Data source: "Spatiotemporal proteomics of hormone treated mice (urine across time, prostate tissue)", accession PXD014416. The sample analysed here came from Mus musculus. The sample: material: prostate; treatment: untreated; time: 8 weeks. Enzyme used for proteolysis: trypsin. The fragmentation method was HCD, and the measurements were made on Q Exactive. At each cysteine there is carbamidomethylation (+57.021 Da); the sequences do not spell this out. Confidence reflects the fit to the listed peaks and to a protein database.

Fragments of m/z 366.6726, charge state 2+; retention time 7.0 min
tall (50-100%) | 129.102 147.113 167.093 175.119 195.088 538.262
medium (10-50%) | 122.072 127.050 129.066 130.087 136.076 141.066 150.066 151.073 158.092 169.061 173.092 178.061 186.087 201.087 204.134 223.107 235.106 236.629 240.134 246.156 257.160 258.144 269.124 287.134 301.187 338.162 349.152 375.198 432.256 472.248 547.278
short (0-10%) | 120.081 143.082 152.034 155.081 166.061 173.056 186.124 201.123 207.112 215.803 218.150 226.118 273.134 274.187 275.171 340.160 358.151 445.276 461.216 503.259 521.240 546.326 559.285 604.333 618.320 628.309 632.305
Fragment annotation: {"129.102": "y1-H2O", "130.087": "y1-NH3", "143.082": "b2", "147.113": "y1", "186.124": "y2-H2O", "204.134": "y2", "301.187": "y3", "461.216": "y4"}
Sequence: AAECPGK
Confidence: very likely
Not ruled out: -
Elemental formula: C29H49N9O11S; Backbone bonds with an ion: 5 of 6; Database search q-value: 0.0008; Protein match: SEC24 homolog D, COPII coat complex component (Sec24d, Q6NXL1); Organism: Mus musculus; Neutral mass: 731.331 Da; Order not fixed by the main ion series: none